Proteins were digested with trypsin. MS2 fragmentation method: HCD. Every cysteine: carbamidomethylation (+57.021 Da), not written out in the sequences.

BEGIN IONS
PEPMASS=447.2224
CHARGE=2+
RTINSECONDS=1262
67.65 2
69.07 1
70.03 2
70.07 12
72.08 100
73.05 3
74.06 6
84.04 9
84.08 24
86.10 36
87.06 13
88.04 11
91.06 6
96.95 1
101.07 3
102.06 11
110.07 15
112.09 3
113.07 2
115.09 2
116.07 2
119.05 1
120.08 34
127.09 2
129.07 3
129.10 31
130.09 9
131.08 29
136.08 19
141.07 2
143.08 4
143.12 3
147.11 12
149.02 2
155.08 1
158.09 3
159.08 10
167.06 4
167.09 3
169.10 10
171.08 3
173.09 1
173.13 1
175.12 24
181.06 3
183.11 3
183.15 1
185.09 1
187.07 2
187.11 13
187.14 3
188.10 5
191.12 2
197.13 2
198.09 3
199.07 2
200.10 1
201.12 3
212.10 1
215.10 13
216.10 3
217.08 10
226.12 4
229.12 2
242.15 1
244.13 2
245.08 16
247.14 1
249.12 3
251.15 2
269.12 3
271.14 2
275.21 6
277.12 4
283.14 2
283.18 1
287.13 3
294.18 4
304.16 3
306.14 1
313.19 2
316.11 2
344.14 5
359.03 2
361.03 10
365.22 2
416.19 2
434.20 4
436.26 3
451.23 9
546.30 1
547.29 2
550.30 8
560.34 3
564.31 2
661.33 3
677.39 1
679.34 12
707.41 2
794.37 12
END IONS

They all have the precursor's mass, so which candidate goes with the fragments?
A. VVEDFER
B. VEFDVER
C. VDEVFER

It's C: VDEVFER. The counts of b and y ions that match are 4 for A, 4 for B and 8 for C.

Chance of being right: 0.99
Annotated peaks: 72.08 (immonium V), 84.04 (immonium E-H2O), 88.04 (immonium D), 102.06 (immonium E), 112.09 (immonium R-NH3), 120.08 (immonium F), 158.09 (y1-NH3), 175.12 (y1), 187.11 (a2), 215.10 (b2), 287.13 (y2-NH3), 304.16 (y2), 344.14 (b3), 434.20 (y3-NH3), 451.23 (y3), 550.30 (y4), 661.33 (y5-H2O), 679.34 (y5), 794.37 (y6)